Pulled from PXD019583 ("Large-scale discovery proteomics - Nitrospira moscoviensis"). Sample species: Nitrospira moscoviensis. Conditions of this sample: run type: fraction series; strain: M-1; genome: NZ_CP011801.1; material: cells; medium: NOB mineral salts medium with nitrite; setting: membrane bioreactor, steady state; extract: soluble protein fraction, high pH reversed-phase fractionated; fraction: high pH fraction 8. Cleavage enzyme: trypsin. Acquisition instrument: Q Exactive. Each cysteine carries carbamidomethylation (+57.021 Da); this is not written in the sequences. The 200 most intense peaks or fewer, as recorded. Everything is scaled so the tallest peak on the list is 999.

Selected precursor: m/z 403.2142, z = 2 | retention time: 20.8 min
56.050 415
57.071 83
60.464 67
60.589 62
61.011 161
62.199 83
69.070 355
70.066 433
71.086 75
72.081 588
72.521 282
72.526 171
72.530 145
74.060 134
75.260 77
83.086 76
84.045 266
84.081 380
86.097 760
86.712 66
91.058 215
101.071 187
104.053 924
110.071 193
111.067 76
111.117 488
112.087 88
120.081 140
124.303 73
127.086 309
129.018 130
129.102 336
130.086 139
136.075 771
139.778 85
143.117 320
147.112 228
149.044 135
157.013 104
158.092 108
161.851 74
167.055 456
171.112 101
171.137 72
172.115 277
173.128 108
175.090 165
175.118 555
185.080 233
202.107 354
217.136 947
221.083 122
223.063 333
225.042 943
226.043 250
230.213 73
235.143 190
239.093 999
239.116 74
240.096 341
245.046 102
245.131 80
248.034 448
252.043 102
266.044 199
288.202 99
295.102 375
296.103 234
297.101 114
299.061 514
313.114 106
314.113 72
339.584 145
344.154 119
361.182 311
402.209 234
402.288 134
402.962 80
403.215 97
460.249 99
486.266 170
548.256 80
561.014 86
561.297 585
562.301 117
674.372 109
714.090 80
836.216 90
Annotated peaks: 175.118 [y1 +R], 361.182 [y3 +GE], 460.249 [y4 +V], 561.297 [y5 +T], 245.131 [b2 +ML], 158.092 [y1-NH3], 344.154 [y3-NH3], 217.136 [a2], 403.215 [parent++], 72.081 [immonium V], 74.060 [immonium T], 84.045 [immonium E-H2O], 86.097 [immonium L/I], 104.053 [immonium M], 112.087 [immonium R-NH3], 562.301 [y5 isotope]
Proposed sequence: MLTVGER
ID confidence: 98%
Mods: none
Formula: C33H60N10O11S
Precursor error: -3.1 ppm
Backbone bonds with an ion: 4 of 6
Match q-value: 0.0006
From protein: Magnesium transport protein CorA (corA, A0A0K2GKM9)
Protein's organism: Nitrospira moscoviensis
Precursor neutral mass: 804.414 Da
Stretches of unproven order: M1-L2, G5-E6